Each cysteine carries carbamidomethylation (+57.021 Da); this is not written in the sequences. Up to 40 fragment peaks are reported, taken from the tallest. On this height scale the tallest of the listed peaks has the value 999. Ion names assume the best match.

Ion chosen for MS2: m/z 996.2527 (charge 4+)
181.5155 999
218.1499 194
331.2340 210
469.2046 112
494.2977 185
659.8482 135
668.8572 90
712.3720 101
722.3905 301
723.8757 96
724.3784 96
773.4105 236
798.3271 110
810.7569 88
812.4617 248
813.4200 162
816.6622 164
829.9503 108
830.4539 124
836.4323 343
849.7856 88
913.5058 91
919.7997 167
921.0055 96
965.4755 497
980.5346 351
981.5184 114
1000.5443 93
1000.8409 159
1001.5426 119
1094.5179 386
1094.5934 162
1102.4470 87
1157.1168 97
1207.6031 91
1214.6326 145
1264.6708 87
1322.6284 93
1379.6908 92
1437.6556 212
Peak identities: 218.1499 = y2 +AK; 331.2340 = y3 +L; 494.2977 = y4 +Y; 722.3905 = y6 +PM; 836.4323 = y7 +N; 965.4755 = y8 +E; 1094.5179 = y9 +E; 1207.6031 = y10 +L; 1322.6284 = y11 +D; 1437.6556 = y12 +D; 712.3720 = b7; 813.4200 = b8 +T; 981.5184 = b10 +PA; 1094.5934 = b11 +L; 668.8572 = b13^2 +NQ; 659.8482 = b13-H2O^2; 723.8757 = b14-H2O^2; 773.4105 = b15-H2O^2; 829.9503 = b16-H2O^2; 980.5346 = b19-H2O^2; 1157.1168 = b23-H2O^2; 1214.6326 = b24-H2O^2; 1379.6908 = b27-NH3^2; 469.2046 = internal PANAD; 724.3784 = b14-H2O^2+i; 830.4539 = b16-H2O^2+i
Rank 1: ARIEGANTPALNQQVLSLTPANADVDDLEENPMYLAK
Match confidence: probable
Precursor error: +0.7 ppm | Share of listed intensity explained: 65% | Cleavages seen: 15 of 36 | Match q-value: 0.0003 | Observed mass: 3980.982 Da | Order taken from the database: A1-N7, P9-A10, N12-Q13, Q14-V25, P32-M33, A36-K37

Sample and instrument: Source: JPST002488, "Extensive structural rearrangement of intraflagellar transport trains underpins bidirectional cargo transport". The sample was taken from Chlamydomonas reinhardtii. Recorded for this sample: strain: CC-4422 (dhc1b-3, mt+); genotype: dhc1b-3 temperature-sensitive dynein-2 heavy chain mutant; material: cilia; treatment: 34 °C for 10 hours, in situ DSSO cross-linking; medium: Tris-acetate-phosphate (TAP); extract: DSSO cross-linked peptides, size exclusion chromatography fraction; fraction: SEC B2. The proteins underwent trypsin digestion. Recorded on Orbitrap Eclipse.